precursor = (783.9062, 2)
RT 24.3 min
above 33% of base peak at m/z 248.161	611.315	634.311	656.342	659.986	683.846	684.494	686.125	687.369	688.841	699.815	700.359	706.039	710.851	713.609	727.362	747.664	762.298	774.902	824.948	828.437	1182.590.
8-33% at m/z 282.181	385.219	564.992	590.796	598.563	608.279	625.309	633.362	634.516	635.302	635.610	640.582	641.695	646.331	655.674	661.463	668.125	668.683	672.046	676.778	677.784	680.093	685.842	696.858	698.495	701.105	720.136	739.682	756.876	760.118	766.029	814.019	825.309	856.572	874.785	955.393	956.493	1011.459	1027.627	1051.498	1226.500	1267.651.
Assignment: LSVSSHQGSWLHTK
Estimated probability: 0.99
Alternative assignments: none close
Modifications: none | Chemical formula: C69H107N21O21 | Theoretical neutral mass: 1565.7950 Da | Precursor error: +1.8 ppm | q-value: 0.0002 | Residues whose order the peaks leave open: S5-H6, G8-L11
Annotated peaks: 248.161 y2, 282.181 b3-H2O, 385.219 y3, 590.796 y10^2+, 611.315 b6, 625.309 y11-H2O^2+, 634.311 y11^2+, 683.846 y12^2+, 710.851 b13^2+, 727.362 y13^2+, 774.902 p-H2O^2+, 828.437 y7, 956.493 y8, 1051.498 b10-H2O, 1182.590 b11

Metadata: Sampled organism(s): Toxoplasma gondii ME49. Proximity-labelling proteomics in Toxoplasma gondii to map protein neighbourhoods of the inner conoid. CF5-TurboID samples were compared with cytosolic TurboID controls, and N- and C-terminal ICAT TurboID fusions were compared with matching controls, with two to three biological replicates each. Protease for the digest: trypsin.